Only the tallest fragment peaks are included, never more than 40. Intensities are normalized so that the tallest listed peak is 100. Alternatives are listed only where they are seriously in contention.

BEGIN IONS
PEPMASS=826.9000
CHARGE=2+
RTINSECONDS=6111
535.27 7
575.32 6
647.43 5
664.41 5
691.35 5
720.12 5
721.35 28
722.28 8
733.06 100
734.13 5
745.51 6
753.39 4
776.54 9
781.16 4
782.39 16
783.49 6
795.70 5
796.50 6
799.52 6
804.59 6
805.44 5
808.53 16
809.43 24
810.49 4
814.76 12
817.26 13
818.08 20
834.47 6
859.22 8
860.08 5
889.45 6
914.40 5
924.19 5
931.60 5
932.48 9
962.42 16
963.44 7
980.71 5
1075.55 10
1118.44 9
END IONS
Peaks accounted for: 535.27 = y4 | 664.41 = y5 +E | 721.35 = y6 +G | 834.47 = y7 +I | 962.42 = y8 +Q | 1075.55 = y9 +I | 733.06 = y12²⁺ +PEY | 776.54 = y13²⁺ +S | 691.35 = b6 | 932.48 = b8 +QI | 1118.44 = b10 +GE | 914.40 = b8-H2O | 818.08 = prec-H2O²⁺ | 722.28 = y6 M+1 | 963.44 = y8 M+1
ID: TSPEYIQIGEWSSR, 99%
Molecular formula: C73H109N19O25; Calculated monoisotopic mass: 1651.7842 Da; Precursor error: +0.8 ppm; Measured neutral mass: 1651.785 Da; Residues whose order the peaks leave open: P3-Y5, W11-R14

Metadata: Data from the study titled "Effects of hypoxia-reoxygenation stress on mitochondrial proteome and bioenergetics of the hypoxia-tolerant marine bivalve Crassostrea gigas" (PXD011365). The sample under study is from Magallana gigas. Sample conditions: material: gill mitochondria; extract: phosphoprotein-enriched mitochondrial proteins. The digest was prepared with trypsin. Which fragmentation method? CID. Low-resolution MS/MS; allow 0.5 m/z on fragment masses.